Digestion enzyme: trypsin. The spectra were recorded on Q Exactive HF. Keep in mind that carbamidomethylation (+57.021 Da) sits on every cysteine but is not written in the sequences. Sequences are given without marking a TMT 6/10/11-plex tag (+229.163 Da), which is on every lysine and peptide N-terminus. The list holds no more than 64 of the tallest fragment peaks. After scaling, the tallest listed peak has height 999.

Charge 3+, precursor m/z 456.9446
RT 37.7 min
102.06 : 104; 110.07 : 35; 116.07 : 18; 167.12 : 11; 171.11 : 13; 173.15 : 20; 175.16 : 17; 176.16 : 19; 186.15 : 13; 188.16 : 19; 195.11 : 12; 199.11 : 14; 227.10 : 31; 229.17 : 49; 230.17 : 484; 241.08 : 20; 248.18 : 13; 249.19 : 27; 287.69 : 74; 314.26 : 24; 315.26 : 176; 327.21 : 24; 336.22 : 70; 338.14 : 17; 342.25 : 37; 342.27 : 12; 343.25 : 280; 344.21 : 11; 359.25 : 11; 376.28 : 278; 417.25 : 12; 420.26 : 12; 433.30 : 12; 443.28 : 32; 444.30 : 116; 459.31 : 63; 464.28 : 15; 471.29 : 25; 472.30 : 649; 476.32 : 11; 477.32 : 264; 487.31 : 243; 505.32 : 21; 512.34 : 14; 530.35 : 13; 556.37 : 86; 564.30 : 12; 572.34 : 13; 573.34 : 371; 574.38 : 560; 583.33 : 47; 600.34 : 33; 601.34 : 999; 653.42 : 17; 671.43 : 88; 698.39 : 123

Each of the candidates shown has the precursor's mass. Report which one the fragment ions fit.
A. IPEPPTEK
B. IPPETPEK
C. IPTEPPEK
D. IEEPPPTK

D (IEEPPPTK). A count of matched b and y ions gives 3 for A, 3 for B, 3 for C and 10 for D.

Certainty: confident
Peak labels: y1 at 376.28 | y2 at 477.32 | y3 at 574.38 | y3 2+ at 287.69 | y4 at 671.43 | y4 2+ at 336.22 | b1 at 343.25 | b2 at 472.30 | b3 at 601.34 | b4 at 698.39 | y1-NH3 at 359.25 | y2-H2O at 459.31 | y3-H2O at 556.37 | y4-H2O at 653.42 | y4-H2O 2+ at 327.21 | b3-H2O at 583.33 | a1 at 315.26 | a2 at 444.30 | a3 at 573.34 | internal-PP-CO at 167.12 | internal-PT-CO at 171.11 | internal-PP at 195.11 | internal-PT at 199.11 | internal-EP at 227.10 | imm(E) at 102.06 | intact tag at 230.17